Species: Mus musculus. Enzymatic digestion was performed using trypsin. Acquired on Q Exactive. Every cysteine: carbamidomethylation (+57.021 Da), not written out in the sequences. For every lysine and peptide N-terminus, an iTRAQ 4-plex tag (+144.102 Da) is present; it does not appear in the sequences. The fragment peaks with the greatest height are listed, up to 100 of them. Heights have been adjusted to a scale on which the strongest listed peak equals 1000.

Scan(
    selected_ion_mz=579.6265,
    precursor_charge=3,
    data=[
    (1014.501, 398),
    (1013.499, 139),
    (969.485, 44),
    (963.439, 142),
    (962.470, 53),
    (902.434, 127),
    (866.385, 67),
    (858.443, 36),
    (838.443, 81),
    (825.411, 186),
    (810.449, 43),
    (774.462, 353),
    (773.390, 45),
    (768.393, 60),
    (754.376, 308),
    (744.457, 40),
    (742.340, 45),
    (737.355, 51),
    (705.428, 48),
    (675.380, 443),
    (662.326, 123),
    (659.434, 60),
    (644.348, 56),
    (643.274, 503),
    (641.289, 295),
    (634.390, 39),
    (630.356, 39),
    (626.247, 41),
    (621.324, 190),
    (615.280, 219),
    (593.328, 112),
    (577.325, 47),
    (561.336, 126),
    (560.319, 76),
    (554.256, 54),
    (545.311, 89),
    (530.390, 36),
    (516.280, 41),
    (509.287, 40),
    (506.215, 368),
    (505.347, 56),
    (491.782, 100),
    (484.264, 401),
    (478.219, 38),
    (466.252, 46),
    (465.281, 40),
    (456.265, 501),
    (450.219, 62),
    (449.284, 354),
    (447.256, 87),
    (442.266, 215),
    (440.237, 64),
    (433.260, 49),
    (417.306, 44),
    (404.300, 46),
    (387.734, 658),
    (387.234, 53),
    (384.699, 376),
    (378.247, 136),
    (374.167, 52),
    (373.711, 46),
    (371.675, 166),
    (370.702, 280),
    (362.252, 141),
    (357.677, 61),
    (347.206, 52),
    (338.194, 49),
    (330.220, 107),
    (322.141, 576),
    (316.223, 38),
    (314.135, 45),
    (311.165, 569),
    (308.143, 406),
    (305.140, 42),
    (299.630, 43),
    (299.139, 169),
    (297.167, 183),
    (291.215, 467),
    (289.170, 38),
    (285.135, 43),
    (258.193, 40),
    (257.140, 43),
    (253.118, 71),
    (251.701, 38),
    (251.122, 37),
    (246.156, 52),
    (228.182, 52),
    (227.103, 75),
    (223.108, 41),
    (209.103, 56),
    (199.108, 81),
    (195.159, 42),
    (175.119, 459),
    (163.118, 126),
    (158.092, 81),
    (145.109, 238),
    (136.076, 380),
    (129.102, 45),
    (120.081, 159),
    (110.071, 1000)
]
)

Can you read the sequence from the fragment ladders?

Neutral precursor mass: 1735.858 Da, from m/z 579.6265 at charge 3+.

Start at 19.018 (water plus a proton) and follow the y series from the C-terminus:
y1 291.215: +272.197 = K(+144.10)
y2 362.252: +71.037 = A
y3 449.284: +87.032 = S
y5 675.380: +226.096 = a gap (could be E + P, in either order)
y6 838.443: +163.063 = Y
y7 969.485: +131.042 = M
Between the last y ion and the whole peptide (MH+): 767.38 = a gap that this step does not resolve

b fragments, read from the N-terminus, starting with one proton (1.007):
b1 246.156: +245.149 = T with the terminal +144.10
b2 347.206: +101.050 = T
b3 484.264: +137.058 = H
b4 621.324: +137.060 = H
b5 768.393: +147.069 = F

What the steps support is TTHHFMY[gap 226.096]SAK; they leave the rest open.

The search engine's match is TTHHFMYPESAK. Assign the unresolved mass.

Gap 226.096 -> PE (226.095)
Peptide mass: 1735.860 Da (calculated).

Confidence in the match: 99%
Identified fragments:
* 110.071 = imm(H)
* 120.081 = imm(F)
* 136.076 = imm(Y)
* 145.109 = tag ion
* 246.156 = b1
* 291.215 = y1
* 311.165 = b4++
* 314.135 = int. PES
* 338.194 = y5++
* 347.206 = b2
* 362.252 = y2
* 384.699 = b5++
* 449.284 = y3
* 450.219 = b6++
* 456.265 = a3
* 466.252 = b3-H2O
* 484.264 = b3
* 560.319 = y4-H2O
* 593.328 = a4
* 621.324 = b4
* 675.380 = y5
* 737.355 = y11-H2O++
* 768.393 = b5
* 838.443 = y6
* 969.485 = y7